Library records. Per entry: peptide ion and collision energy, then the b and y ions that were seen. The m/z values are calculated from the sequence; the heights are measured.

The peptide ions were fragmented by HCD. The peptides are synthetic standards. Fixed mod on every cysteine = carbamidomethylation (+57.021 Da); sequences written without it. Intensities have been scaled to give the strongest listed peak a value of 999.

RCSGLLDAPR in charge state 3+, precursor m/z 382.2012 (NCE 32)
458.24,999 y(4)
574.28,909 b(5)
461.19,889 b(4)
343.21,849 y(3)
175.12,519 y(1)
571.32,310 y(5)
272.17,290 y(2)
159.07,80 b(2)++
404.17,60 b(3)
802.39,50 b(7)
317.14,30 b(2)
687.36,30 b(6)

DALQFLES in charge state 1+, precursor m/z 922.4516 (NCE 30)
300.16,999 b(3)
575.28,849 b(5)
428.21,759 b(4)
187.07,430 b(2)
235.09,130 y(2)
688.37,120 b(6)
495.24,50 y(4)
348.18,40 y(3)
817.41,40 b(7)
623.30,30 y(5)

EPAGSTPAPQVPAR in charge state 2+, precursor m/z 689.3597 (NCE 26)
835.48,999 y(8)
543.24,719 b(6)
343.21,320 y(3)
667.39,280 y(6)
936.53,130 y(9)
418.24,100 y(8)++
468.77,70 y(9)++
1080.58,60 y(11)
1023.56,50 y(10)
442.28,40 y(4)
624.84,40 y(13)++
1151.62,40 y(12)
738.43,30 y(7)
711.33,20 b(8)
227.10,10 b(2)
298.14,10 b(3)
355.16,10 b(4)
442.19,10 b(5)
576.31,10 y(12)++
1035.51,10 b(11)

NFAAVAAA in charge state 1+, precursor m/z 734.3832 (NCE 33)
333.16,999 b(3)
404.19,849 b(4)
262.12,729 b(2)
503.26,160 b(5)
574.30,70 b(6)
161.09,40 y(2)

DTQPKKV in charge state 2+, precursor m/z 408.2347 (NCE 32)
471.33,999 y(4)
246.18,749 y(2)
217.08,260 b(2)
374.28,240 y(3)
118.09,170 y(1)
350.72,100 y(6)++
698.38,90 b(6)
345.14,40 b(3)
599.39,40 y(5)
349.70,20 b(6)++
700.44,20 y(6)

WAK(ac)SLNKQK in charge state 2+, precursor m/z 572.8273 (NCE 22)
444.27,999 y(7)++
717.43,849 y(6)
887.53,709 y(7)
428.23,559 b(3)
479.79,529 y(8)++
998.54,450 b(8)
147.11,390 y(1)
258.12,280 b(2)
870.48,280 b(7)
958.57,270 y(8)
275.17,220 y(2)
517.31,220 y(4)
499.77,190 b(8)++
630.39,180 y(5)
742.39,70 b(6)
515.26,60 b(4)
403.27,50 y(3)

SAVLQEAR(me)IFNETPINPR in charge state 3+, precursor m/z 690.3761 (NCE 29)
906.49,999 y(15)++
849.95,969 y(14)++
596.35,450 y(5)
785.92,390 y(13)++
258.14,350 b(3)
721.40,230 y(12)++
956.03,220 y(16)++
940.48,170 y(8)
159.08,160 b(2)
697.40,130 y(6)
298.68,110 y(5)++
826.44,100 y(7)
435.25,80 b(8)++
685.88,80 y(11)++
982.57,60 b(9)
1087.55,60 y(9)
371.23,50 b(4)
686.86,50 b(12)++
869.48,50 b(8)
272.17,40 y(2)
1129.64,40 b(10)
386.21,20 y(3)
499.30,20 y(4)
948.00,20 b(17)++
1372.72,20 b(12)
1473.77,20 b(13)
349.20,10 y(6)++
491.79,10 b(9)++
628.33,10 b(6)
1200.64,10 y(10)